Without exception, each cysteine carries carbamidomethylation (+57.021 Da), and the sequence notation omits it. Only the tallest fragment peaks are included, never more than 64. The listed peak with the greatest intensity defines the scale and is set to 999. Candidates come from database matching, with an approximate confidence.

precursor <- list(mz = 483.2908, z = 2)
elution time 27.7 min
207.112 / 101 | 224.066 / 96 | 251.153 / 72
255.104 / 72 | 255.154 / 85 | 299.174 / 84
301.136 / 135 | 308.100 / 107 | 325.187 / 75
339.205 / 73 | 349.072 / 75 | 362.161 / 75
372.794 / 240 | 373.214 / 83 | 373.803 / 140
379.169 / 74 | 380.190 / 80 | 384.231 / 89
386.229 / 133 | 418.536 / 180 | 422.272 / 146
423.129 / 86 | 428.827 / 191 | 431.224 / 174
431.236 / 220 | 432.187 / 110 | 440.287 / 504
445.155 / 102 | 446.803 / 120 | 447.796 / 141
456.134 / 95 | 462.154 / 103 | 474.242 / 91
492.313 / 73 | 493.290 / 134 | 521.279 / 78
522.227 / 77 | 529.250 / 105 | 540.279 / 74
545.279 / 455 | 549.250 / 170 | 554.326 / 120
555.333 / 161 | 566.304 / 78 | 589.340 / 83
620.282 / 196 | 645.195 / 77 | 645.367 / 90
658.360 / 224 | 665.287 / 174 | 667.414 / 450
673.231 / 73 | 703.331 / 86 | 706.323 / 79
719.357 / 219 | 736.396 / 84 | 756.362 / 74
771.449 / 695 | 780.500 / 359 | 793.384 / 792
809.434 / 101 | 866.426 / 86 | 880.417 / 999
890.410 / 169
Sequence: GQILNPPVK (prob. 90%)
Modified residues: none
Calculated mass: 964.5706 Da
Mass error: -3.6 ppm
Share of listed intensity explained: 14%
Cleavages seen: 4 of 8
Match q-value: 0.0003
Protein match: peptidylprolyl isomerase (CCNA_01030, A0A0H3C5B3)
Protein's organism: Caulobacter vibrioides
Observed mass: 964.567 Da
Explained peaks: 440.287 -> y4, 554.326 -> y5, 667.414 -> y6, 780.500 -> y7, 299.174 -> b3

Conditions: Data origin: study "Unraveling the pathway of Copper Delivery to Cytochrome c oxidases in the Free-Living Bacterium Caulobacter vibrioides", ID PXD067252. The sample was prepared from Caulobacter vibrioides NA1000. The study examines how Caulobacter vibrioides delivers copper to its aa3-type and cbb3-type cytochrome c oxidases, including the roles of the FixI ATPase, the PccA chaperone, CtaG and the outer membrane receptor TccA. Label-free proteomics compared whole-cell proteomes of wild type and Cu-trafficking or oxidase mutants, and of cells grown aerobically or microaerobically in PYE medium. Sample details: strain: NA1000; material: whole cells. Digestion was done with trypsin. Acquisition was done on timsTOF Pro.